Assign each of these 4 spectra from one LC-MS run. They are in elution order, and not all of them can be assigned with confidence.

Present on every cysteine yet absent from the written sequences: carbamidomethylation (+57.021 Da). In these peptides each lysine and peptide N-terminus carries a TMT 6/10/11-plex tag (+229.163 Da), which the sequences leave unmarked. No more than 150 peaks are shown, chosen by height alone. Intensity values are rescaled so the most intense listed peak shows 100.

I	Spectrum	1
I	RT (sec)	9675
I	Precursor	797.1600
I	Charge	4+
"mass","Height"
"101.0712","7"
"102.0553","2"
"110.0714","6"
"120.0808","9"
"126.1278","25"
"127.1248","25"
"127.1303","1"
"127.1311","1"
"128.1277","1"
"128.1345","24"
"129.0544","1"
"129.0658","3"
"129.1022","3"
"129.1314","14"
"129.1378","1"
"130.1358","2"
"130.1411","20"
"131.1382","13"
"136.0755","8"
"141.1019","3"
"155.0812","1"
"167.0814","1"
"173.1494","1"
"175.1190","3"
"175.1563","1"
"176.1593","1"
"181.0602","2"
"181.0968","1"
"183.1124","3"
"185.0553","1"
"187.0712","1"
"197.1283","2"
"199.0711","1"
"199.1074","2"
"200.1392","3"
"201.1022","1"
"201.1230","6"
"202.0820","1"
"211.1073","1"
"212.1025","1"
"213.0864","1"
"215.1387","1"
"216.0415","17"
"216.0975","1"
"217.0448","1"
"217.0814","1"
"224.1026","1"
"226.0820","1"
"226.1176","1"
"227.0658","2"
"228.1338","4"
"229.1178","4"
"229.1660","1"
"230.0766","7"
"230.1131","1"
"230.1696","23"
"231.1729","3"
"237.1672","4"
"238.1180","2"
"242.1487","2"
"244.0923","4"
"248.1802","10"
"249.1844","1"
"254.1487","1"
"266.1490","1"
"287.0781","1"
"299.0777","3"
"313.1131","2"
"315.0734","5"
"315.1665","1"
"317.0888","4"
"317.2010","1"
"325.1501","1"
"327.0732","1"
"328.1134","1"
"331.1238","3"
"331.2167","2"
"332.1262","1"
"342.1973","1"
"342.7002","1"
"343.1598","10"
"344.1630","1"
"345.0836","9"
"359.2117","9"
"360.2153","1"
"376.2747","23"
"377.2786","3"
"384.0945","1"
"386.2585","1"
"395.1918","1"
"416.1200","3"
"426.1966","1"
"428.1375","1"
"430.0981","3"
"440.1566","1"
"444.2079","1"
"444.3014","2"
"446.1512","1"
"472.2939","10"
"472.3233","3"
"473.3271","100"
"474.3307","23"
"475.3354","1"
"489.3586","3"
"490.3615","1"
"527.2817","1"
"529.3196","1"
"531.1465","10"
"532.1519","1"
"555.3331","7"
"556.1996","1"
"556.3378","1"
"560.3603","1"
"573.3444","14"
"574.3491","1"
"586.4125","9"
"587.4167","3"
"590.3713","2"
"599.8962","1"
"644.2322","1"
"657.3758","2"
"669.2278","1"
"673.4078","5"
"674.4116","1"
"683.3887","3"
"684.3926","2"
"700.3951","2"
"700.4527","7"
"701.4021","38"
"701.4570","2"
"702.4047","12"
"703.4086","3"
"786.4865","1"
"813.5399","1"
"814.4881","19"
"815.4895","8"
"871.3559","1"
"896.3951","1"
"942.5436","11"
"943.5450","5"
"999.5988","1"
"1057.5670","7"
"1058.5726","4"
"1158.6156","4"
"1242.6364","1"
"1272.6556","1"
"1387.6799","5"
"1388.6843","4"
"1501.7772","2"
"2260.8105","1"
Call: EITQIQDTNDINDITY[Phospho]ADLNLPK, 95%
Share of listed intensity explained: 86%
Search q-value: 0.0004
Assignments: Q immonium (101.0712), E immonium (102.0553), reporter ion (126.1278), reporter ion (127.1248), reporter ion (127.1303), reporter ion (127.1311), reporter ion (128.1277), reporter ion (128.1345), reporter ion (129.1314), reporter ion (129.1378), reporter ion (130.1358), reporter ion (130.1411), reporter ion (131.1382), Y immonium (136.0755), internal AD (187.0712), internal IT-H2O (197.1283), internal DT-H2O (199.0711), internal IN-CO (200.1392), internal DI-CO (201.1230), internal ND-CO (202.0820), internal TQ-H2O (212.1025), internal IT (215.1387), Y(ph) immonium (216.0415), internal TN (216.0975), Y(ph) immonium 13C (217.0448), internal DT (217.0814), internal IN (228.1338), internal DI (229.1178), internal ND (230.0766), internal TQ (230.1131), intact tag (230.1696), intact tag 13C (231.1729), y2++ (237.1672), internal QI (242.1487), internal QD (244.0923), internal Y[Phospho]A-CO (287.0781), internal DTN-H2O (313.1131), internal Y[Phospho]A (315.0734), internal TY[Phospho]-CO (317.0888), internal TY[Phospho]-H2O (327.0732), internal DTN (331.1238), a1 (331.2167), internal DTN 13C (332.1262), internal NDI (343.1598), internal NDI 13C (344.1630), internal TY[Phospho] (345.0836), b1 (359.2117), b1 13C (360.2153), y1 (376.2747), y1 13C (377.2786), internal TY[Phospho]A (416.1200), internal Y[Phospho]AD (430.0981), internal TNDI (444.2079), a2 (444.3014), internal DTND (446.1512), b2 (472.2939), y2 (473.3271), y2 13C (474.3307), y2 13C2 (475.3354), internal TY[Phospho]AD (531.1465), internal TY[Phospho]AD 13C (532.1519), b3-H2O (555.3331), b3-H2O 13C (556.3378), b3 (573.3444), b3 13C (574.3491), y3 (586.4125), y3 13C (587.4167), a4 (673.4078), a4 13C (674.4116), b4-H2O (683.3887), b4-H2O 13C (684.3926), y4 (700.4527), b4 (701.4021), y4 13C (701.4570), b4 13C (702.4047), b4 13C2 (703.4086), a5 (786.4865), y5 (813.5399), b5 (814.4881), b5 13C (815.4895), b6 (942.5436), b6 13C (943.5450), y7 (999.5988), b7 (1057.5670), b7 13C (1058.5726), b8 (1158.6156), y8 (1242.6364), b9 (1272.6556), b10 (1387.6799), b10 13C (1388.6843)

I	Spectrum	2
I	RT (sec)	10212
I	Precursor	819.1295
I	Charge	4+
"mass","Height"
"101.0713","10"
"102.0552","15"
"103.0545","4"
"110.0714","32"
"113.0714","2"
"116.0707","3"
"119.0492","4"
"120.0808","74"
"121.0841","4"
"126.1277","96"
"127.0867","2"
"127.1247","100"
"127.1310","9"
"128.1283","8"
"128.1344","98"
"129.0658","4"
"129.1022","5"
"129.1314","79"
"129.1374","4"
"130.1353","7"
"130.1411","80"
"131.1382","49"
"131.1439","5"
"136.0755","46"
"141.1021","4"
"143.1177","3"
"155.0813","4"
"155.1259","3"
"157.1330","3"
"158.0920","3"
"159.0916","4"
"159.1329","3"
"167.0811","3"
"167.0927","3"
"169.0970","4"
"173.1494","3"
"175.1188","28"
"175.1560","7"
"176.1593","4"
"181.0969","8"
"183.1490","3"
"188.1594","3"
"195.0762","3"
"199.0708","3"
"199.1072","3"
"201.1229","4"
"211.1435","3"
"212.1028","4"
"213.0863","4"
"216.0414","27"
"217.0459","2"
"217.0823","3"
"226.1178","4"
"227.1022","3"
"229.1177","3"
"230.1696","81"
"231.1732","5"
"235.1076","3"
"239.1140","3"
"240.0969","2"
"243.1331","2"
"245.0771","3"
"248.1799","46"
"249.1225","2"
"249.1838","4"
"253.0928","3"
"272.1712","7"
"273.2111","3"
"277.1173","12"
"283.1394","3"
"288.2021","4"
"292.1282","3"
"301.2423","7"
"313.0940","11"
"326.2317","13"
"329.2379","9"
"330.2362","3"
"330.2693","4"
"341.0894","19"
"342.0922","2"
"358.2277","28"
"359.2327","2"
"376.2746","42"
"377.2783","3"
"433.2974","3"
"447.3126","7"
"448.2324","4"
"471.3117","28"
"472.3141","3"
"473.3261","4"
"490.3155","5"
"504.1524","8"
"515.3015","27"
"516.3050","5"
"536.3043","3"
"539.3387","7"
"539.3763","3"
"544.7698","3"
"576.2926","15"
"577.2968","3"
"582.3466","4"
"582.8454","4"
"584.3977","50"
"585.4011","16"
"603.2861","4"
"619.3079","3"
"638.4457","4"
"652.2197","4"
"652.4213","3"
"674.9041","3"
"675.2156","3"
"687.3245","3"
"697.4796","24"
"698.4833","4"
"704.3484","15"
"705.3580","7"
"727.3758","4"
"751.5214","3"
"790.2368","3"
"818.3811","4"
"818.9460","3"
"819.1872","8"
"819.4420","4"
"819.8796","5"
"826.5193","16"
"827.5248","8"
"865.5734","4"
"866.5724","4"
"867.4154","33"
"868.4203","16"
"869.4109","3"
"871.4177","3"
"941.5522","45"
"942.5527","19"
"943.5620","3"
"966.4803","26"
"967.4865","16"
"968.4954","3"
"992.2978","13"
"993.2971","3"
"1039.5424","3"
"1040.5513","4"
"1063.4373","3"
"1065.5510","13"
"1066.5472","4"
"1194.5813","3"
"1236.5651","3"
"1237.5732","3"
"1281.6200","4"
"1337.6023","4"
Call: QLIIEDPY[Phospho]YGNDSDFEVVYQQCLR, 70% / QLIIEDPYY[Phospho]GNDSDFEVVYQQCLR, 25%
Protein match: Low molecular weight phosphotyrosine protein phosphatase (Acp1, Q9D358)
Assignments, taking the likeliest candidate: Q immonium (101.0713), E immonium (102.0552), F immonium (120.0808), F immonium 13C (121.0841), reporter ion (126.1277), reporter ion (127.1247), reporter ion (127.1310), reporter ion (128.1283), reporter ion (128.1344), reporter ion (129.1314), reporter ion (129.1374), reporter ion (130.1353), reporter ion (130.1411), reporter ion (131.1382), reporter ion (131.1439), Y immonium (136.0755), y1-NH3 (158.0920), y1 (175.1188), internal EV-CO (201.1229), internal DP (213.0863), Y(ph) immonium (216.0414), Y(ph) immonium 13C (217.0459), internal ED-CO (217.0823), internal EV (229.1177), intact tag (230.1696), intact tag 13C (231.1732), internal IE (243.1331), internal ED (245.0771), internal FE-CO (249.1225), internal FE (277.1173), y2 (288.2021), internal YQ (292.1282), internal PY[Phospho]-CO (313.0940), a1 (330.2362), internal PY[Phospho] (341.0894), internal PY[Phospho] 13C (342.0922), b1 (358.2277), b1 13C (359.2327), y3 (448.2324), b2 (471.3117), b2 13C (472.3141), internal PY[Phospho]Y (504.1524), y4 (576.2926), y4 13C (577.2968), b3 (584.3977), b3 13C (585.4011), internal PY[Phospho]YGN (675.2156), y5-NH3 (687.3245), b4 (697.4796), b4 13C (698.4833), y5 (704.3484), y5 13C (705.3580), b5 (826.5193), b5 13C (827.5248), y6 (867.4154), y6 13C (868.4203), b6 (941.5522), b6 13C (942.5527), b6 13C2 (943.5620), y7 (966.4803), y7 13C (967.4865), y7 13C2 (968.4954), y8 (1065.5510), y8 13C (1066.5472), y9 (1194.5813), b8 (1281.6200)

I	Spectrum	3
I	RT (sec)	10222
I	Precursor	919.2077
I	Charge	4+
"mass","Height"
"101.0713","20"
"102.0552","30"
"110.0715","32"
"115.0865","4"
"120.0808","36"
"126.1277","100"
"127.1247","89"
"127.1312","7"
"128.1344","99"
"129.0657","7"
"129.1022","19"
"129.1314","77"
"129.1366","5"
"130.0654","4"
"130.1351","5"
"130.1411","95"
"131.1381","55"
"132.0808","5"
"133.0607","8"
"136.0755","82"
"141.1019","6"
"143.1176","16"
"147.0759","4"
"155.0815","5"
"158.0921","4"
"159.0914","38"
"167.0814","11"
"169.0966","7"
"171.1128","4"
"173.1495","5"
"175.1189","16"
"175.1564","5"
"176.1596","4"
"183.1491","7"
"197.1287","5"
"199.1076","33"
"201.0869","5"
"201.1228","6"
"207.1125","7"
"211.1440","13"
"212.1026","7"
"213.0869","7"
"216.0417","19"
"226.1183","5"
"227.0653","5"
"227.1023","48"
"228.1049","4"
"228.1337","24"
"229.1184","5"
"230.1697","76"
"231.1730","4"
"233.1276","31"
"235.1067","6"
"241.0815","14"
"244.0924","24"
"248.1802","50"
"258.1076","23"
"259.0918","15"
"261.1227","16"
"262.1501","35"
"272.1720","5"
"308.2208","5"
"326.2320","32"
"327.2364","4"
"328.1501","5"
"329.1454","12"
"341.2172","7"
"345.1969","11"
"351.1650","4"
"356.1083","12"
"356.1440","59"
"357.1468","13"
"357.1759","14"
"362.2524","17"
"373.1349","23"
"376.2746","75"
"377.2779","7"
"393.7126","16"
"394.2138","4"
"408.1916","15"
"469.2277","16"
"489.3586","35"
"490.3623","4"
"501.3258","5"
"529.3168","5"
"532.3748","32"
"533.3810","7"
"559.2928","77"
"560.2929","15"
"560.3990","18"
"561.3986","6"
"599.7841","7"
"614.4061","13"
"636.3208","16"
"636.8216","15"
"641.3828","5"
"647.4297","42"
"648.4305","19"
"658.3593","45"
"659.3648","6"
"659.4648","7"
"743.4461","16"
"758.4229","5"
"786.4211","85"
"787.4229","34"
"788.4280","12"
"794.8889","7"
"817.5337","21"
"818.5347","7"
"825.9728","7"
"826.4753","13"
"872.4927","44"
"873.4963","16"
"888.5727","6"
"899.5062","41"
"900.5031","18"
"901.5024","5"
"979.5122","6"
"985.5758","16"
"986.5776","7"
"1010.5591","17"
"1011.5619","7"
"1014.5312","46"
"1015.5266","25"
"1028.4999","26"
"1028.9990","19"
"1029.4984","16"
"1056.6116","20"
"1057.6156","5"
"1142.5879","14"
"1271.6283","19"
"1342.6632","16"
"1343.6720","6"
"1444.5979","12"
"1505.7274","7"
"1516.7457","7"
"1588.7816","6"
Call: DVDVQIDQEAYLPEEIAGGVEIY[Phospho]NGDRK, 99%
Share of listed intensity explained: 57%
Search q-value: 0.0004
Protein match: V-type proton ATPase subunit E 1 (Atp6v1e1, P50518)
Assignments: Q immonium (101.0713), E immonium (102.0552), reporter ion (126.1277), reporter ion (127.1247), reporter ion (127.1312), reporter ion (128.1344), reporter ion (129.1314), reporter ion (129.1366), reporter ion (130.1351), reporter ion (130.1411), reporter ion (131.1381), Y immonium (136.0755), Y(ph) immonium (216.0417), intact tag (230.1697), intact tag 13C (231.1730), internal QEA (329.1454), internal VQI (341.2172), b1 (345.1969), internal PEE (356.1440), internal PEE 13C (357.1468), internal QID (357.1759), internal DQE (373.1349), y1 (376.2746), y1 13C (377.2779), internal LPEE (469.2277), y2 (532.3748), y2 13C (533.3810), b3 (559.2928), b3 13C (560.2929), b4 (658.3593), b4 13C (659.3648), a5 (758.4229), b5 (786.4211), b5 13C (787.4229), b5 13C2 (788.4280), b6 (899.5062), b6 13C (900.5031), b6 13C2 (901.5024), b7 (1014.5312), b7 13C (1015.5266), y16++ (1028.4999), y16++ 13C (1028.9990), y16++ 13C2 (1029.4984), b8 (1142.5879), b9 (1271.6283), b10 (1342.6632), b10 13C (1343.6720), b11 (1505.7274), y11 (1516.7457)

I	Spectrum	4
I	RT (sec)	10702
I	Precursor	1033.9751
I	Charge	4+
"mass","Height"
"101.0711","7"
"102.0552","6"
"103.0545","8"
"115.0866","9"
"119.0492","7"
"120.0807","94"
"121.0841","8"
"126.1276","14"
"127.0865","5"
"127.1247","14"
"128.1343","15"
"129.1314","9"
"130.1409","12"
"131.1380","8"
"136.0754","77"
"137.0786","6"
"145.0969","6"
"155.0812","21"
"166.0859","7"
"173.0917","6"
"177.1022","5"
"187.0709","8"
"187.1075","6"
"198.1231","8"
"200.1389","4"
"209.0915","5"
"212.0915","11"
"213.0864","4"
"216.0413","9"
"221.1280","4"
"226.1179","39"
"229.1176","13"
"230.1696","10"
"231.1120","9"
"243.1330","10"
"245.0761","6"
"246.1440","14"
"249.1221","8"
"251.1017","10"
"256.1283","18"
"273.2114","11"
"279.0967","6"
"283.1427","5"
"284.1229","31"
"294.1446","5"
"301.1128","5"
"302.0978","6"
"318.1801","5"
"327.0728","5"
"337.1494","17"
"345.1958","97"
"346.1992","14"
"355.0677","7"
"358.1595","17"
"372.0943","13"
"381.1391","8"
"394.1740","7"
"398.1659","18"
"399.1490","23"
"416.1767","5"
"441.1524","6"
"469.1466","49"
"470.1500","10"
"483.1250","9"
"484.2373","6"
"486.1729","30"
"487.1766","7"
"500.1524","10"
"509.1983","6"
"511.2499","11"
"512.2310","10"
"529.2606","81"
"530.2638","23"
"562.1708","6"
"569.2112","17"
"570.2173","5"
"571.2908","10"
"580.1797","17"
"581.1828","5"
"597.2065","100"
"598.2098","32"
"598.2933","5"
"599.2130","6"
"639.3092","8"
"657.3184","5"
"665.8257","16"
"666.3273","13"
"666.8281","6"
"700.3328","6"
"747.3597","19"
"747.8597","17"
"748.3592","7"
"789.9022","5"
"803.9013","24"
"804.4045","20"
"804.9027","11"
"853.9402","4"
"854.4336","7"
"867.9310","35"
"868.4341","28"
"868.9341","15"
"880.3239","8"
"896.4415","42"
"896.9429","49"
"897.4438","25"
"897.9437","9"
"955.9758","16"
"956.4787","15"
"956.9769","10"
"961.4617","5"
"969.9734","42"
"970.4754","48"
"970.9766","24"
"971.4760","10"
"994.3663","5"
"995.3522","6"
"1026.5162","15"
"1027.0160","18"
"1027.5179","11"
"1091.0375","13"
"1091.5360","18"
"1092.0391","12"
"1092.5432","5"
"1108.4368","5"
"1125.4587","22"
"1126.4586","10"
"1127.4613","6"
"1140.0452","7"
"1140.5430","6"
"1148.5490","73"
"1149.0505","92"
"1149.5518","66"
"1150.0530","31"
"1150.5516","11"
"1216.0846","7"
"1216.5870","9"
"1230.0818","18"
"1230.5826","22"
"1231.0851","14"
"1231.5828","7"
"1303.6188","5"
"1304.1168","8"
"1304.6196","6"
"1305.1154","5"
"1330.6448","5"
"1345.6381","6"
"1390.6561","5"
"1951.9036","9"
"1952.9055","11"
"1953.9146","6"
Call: DPEERPTFEYLQGFLEDYFTATEPQY[Phospho]QPGENL, 99%
Share of listed intensity explained: 82%
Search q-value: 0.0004
Protein match: Tyrosine-protein kinase Fyn (Fyn, P39688)
Assignments: Q immonium (101.0711), E immonium (102.0552), F immonium (120.0807), F immonium 13C (121.0841), reporter ion (126.1276), internal PG-CO (127.0865), reporter ion (127.1247), reporter ion (128.1343), reporter ion (129.1314), reporter ion (130.1409), reporter ion (131.1380), Y immonium (136.0754), Y immonium 13C (137.0786), internal TA-CO (145.0969), internal PG (155.0812), internal TA (173.0917), internal GE (187.0709), internal PQ-CO (198.1231), Y(ph) immonium (216.0413), internal TF-CO (221.1280), internal PQ (226.1179), y2-NH3 (229.1176), intact tag (230.1696), internal TF-H2O (231.1120), internal LE (243.1330), internal ED (245.0761), y2 (246.1440), internal TF (249.1221), internal DY-CO (251.1017), internal DY (279.0967), internal PGE (284.1229), internal GEN (301.1128), internal GFL (318.1801), b1 (345.1958), b1 13C (346.1992), y3-NH3 (358.1595), internal QY[Phospho] (372.0943), internal PGEN (398.1659), internal PQY[Phospho] (469.1466), internal PQY[Phospho] 13C (470.1500), internal QY[Phospho]Q (500.1524), y5-H2O (511.2499), y5-NH3 (512.2310), y5 (529.2606), y5 13C (530.2638), b3 (571.2908), internal PQY[Phospho]Q (597.2065), internal PQY[Phospho]Q 13C (598.2098), internal PQY[Phospho]Q 13C2 (599.2130), y6-H2O (639.3092), y6 (657.3184), b9++ (665.8257), b9++ 13C (666.3273), b9++ 13C2 (666.8281), b4 (700.3328), b10++ (747.3597), b10++ 13C (747.8597), b10++ 13C2 (748.3592), b11++ (803.9013), b11++ 13C (804.4045), b11++ 13C2 (804.9027), b12++ (867.9310), b12++ 13C (868.4341), b12++ 13C2 (868.9341), b13++ (896.4415), b13++ 13C (896.9429), b13++ 13C2 (897.4438), b13++ 13C3 (897.9437), b14-NH3++ (961.4617), b14++ (969.9734), b14++ 13C (970.4754), b14++ 13C2 (970.9766), b14++ 13C3 (971.4760), b15++ (1026.5162), b15++ 13C (1027.0160), b15++ 13C2 (1027.5179), b16++ (1091.0375), b16++ 13C (1091.5360), b16++ 13C2 (1092.0391), b16++ 13C3 (1092.5432), y9-NH3 (1108.4368), y9 (1125.4587), y9 13C (1126.4586), y9 13C2 (1127.4613), b17-NH3++ (1140.0452), b17-NH3++ 13C (1140.5430), b17++ (1148.5490), b17++ 13C (1149.0505), b17++ 13C2 (1149.5518), b17++ 13C3 (1150.0530), b18++ (1230.0818), b18++ 13C (1230.5826), b18++ 13C2 (1231.0851), b18++ 13C3 (1231.5828), b19++ (1303.6188), b19++ 13C (1304.1168), b19++ 13C2 (1304.6196), b19++ 13C3 (1305.1154), b9 (1330.6448)

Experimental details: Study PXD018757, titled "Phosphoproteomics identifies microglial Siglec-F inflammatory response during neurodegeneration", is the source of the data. Species sampled: Mus musculus. Urea lysis, trypsin digestion, TMT 6/10-plex labelling, pTyr IP plus IMAC, pSer/pThr motif IP, high-pH fractionation, Fe-NTA; nanoLC-MS/MS on Q Exactive Plus/HF-X Orbitrap, HCD. Recorded for this sample: method: TMT labelled, phosphopeptide enrichment, LC-MS/MS; extract: phosphotyrosine enrichment. Peptides were generated by digestion with trypsin. Precursor fragmentation: HCD.